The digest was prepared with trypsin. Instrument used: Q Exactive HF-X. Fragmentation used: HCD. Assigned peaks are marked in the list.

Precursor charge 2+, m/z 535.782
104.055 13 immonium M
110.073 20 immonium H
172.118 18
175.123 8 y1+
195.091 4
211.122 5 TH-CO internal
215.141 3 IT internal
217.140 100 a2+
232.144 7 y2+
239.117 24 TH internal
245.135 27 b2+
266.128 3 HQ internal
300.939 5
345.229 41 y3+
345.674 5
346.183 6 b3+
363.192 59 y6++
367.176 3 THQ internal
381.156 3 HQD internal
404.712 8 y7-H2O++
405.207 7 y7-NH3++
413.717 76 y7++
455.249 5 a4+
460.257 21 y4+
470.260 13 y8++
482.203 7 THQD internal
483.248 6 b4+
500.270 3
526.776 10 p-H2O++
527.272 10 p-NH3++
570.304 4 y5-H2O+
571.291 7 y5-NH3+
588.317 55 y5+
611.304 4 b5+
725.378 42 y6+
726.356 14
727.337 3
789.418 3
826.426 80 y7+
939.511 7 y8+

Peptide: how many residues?
9 residues.

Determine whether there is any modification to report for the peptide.
No, nothing to report.

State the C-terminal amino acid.
R (arginine).

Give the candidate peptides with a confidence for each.
MITHQDIGR 99%

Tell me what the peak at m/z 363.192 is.
Assignment for m/z 363.192: y6++, i.e. the last 6 residues (HQDIGR), charge 2+.

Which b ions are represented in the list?
b2, b3, b4 and b5.